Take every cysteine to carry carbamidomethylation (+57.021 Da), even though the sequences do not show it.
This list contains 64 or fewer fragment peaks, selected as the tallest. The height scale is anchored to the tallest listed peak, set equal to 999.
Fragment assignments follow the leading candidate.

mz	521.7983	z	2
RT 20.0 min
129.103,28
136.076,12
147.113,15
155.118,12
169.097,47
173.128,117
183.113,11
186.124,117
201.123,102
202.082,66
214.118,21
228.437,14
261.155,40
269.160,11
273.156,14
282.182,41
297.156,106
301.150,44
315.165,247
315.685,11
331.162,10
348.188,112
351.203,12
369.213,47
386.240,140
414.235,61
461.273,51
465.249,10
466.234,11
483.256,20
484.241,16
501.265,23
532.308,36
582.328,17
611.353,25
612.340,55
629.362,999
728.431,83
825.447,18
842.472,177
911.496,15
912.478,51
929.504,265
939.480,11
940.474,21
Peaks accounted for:
147.113,y1 +K
261.155,y2 +N
348.188,y3 +S
461.273,y4 +I
532.308,y5 +A
629.362,y6 +P
728.431,y7 +V
842.472,y8 +N
929.504,y9 +S
201.123,b2 +IS
315.165,b3 +N
414.235,b4 +V
582.328,b6 +PA
129.103,y1-H2O
331.162,y3-NH3
611.353,y6-H2O
612.340,y6-NH3
825.447,y8-NH3
911.496,y9-H2O
912.478,y9-NH3
183.113,b2-H2O
297.156,b3-H2O
173.128,a2
386.240,a4
169.097,int(PA)
186.124,int(NV-CO)
202.082,int(SN)
214.118,int(NV)
282.182,int(PAI)
301.150,int(SNV)
369.213,int(PAIS)
483.256,int(PAISN)
Suggested sequence: ISNVPAISNK (99%)
Mods: none; Monoisotopic mass: 1041.5819 Da; Cleavages seen: 9 of 9; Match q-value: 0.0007; From protein: Prolargin (Prelp, Q9EQP5); Residues: 298-307

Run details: Sample origin: Rattus norvegicus. The digestion used trypsin. The fragmentation method was HCD, and the measurements were made on Orbitrap Fusion.